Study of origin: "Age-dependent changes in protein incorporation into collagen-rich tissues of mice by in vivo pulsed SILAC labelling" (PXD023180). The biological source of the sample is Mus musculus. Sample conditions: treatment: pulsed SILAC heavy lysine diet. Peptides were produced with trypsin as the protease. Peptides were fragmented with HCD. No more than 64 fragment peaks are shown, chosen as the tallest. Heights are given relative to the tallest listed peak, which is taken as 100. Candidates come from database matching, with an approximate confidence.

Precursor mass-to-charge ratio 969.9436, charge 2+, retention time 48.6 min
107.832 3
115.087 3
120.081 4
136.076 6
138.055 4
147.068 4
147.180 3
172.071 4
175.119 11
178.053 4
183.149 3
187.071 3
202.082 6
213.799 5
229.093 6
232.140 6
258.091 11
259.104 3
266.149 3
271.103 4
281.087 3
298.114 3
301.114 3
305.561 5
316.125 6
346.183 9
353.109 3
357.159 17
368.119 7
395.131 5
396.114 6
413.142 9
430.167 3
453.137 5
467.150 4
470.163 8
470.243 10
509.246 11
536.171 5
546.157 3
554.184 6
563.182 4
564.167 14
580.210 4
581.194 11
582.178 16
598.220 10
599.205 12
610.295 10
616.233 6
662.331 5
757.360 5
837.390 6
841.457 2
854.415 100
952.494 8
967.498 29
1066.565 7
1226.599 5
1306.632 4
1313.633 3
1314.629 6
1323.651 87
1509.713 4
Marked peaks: 175.119 is y1 | 232.140 is y2 | 346.183 is y3 | 509.246 is y4 | 610.295 is y5 | 757.360 is y6 | 854.415 is y7 | 967.498 is y8 | 1066.565 is y9 | 1226.599 is y10 | 1323.651 is y11 | 662.331 is y11(2+) | 1509.713 is y13 | 229.093 is b3 | 316.125 is b4 | 430.167 is b5 | 616.233 is b7 | 837.390 is y7-17 | 1306.632 is y11-17 | 298.114 is b4-18 | 413.142 is b5-17 | 470.163 is b6-17 | 598.220 is b7-18 | 599.205 is b7-17 | 172.071 is int(GN) | 187.071 is int(GE) | 202.082 is int(NS) | 258.091 is int(PC(+57.02)) | 259.104 is int(GNS) | 301.114 is int(NGE) | 357.159 is int(PC(+57.02)V) | 470.243 is int(PC(+57.02)VL) | 120.081 is Imm-F | 136.076 is Imm-Y
Assignment: GGNSNGEPC(+57.02)VLPFTYNGR (99%)
Modifications: carbamidomethylation on C9
Elemental formula: C82H123N25O28S
Precursor mass error: +1.9 ppm
Bond coverage: 14 of 17